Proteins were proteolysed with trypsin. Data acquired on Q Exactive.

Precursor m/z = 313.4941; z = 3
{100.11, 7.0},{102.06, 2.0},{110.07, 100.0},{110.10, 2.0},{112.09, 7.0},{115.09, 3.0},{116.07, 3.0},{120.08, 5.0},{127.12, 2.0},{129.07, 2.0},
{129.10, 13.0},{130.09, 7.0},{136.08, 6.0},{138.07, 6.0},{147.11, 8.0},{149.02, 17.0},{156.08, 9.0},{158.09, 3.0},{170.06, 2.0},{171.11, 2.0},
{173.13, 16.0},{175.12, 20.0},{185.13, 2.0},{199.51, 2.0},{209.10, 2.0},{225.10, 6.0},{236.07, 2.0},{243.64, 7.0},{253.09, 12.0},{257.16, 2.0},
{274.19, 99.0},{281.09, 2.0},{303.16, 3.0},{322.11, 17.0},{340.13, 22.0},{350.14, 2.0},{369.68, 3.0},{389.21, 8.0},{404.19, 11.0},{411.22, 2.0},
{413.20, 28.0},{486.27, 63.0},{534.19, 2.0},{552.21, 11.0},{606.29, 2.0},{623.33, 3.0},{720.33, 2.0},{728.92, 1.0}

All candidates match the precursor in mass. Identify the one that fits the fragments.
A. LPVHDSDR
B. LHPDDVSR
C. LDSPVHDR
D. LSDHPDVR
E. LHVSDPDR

Pick D, LSDHPDVR.

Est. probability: 99%
Matched peaks: 110.07 immonium H, 112.09 immonium R-NH3, 158.09 y1-NH3, 173.13 a2, 175.12 y1, 225.10 internal-DH-CO, 243.64 y4 2+, 253.09 internal-DH, 257.16 y2-NH3, 274.19 y2, 303.16 y5-H2O 2+, 322.11 internal-SDH-H2O, 340.13 internal-SDH, 350.14 internal-DHP, 369.68 y6 2+, 389.21 y3, 404.19 y7-H2O 2+, 413.20 y7 2+, 486.27 y4, 623.33 y5